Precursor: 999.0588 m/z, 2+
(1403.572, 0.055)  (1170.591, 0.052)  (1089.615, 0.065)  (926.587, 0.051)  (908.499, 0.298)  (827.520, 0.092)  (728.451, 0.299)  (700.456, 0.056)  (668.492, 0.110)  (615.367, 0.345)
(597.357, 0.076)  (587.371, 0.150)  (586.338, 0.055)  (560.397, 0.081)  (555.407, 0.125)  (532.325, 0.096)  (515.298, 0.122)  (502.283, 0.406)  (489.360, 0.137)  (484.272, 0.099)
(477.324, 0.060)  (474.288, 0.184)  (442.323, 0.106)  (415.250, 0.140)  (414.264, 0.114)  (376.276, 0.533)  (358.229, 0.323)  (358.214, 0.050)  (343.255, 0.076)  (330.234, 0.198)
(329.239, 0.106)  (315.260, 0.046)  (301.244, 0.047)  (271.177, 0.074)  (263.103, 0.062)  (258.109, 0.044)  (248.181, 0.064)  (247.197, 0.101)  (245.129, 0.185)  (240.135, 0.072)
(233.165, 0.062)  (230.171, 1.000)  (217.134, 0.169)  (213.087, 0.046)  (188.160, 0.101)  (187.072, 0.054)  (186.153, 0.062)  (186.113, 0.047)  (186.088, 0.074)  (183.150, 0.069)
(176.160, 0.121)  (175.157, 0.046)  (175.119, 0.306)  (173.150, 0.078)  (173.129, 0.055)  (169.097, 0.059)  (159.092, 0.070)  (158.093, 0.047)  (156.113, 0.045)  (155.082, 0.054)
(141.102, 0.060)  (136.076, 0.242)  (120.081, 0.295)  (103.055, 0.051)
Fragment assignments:
120.081 → Imm-F
136.076 → Imm-Y
141.102 → internal AP-CO
158.093 → y1-NH3
169.097 → internal AP
175.119 → y1
187.072 → internal DA
217.134 → internal PF-CO
230.171 → tag ion
245.129 → internal PF
258.109 → internal DAA
263.103 → internal FD
271.177 → y2-NH3
330.234 → a1
358.214 → internal PFI
358.229 → b1
415.250 → b2
474.288 → a3
484.272 → b3-H2O
502.283 → b3
515.298 → y4-NH3
532.325 → y4
586.338 → y5-NH3
587.371 → a4
597.357 → b4-H2O
615.367 → b4
700.456 → a5
728.451 → b5
827.520 → b6
908.499 → y8
1089.615 → b8
1170.591 → y10
Possible identities:
- [TMT6plex]-QGSILVFDAAYAPFIR (99%)
PTMs: a TMT 6/10/11-plex tag on the N-terminus; Organism: Emiliania huxleyi; Observed mass: 1996.103 Da; Order taken from the database: F7-D8, A9-A12, P13-I15

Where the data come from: The material is from Emiliania huxleyi. The digest was prepared with trypsin. MS/MS on Q Exactive HF, fragmentation by HCD.